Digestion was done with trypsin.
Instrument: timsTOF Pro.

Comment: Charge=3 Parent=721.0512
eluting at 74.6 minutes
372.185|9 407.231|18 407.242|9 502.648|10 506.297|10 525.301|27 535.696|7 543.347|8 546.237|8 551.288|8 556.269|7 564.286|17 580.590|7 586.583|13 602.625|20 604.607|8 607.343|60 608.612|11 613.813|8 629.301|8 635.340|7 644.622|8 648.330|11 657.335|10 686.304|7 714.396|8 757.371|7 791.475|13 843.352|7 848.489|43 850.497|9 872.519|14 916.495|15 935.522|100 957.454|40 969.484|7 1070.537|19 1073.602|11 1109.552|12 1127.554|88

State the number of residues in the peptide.
21 residues in total.

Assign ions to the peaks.
y3 407.23, y4 506.30, y5 607.34, y7 791.48, y8 848.49, y9 935.52, b5 525.30, b9 957.45, b10 1070.54, b11 1127.55, b11++ 564.29, b12++ 613.81, b13++ 657.34, y5-CH4SO 543.35, y11-H2O 1073.60, b11-H2O 1109.55, b13-H2O++ 648.33

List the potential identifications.
#1 KGEPISTEDLGVSGALTVLM(ox)K	0.99

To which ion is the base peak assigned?
The signal at m/z 935.522 corresponds to y9, namely the last 9 residues (SGALTVLMK), charge 1+.

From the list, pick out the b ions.
b5, b9, b10, b11, b12 and b13.

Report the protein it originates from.
C-1-tetrahydrofolate synthase, cytoplasmic (MTHFD1, A4FUD0), residues 596 to 616.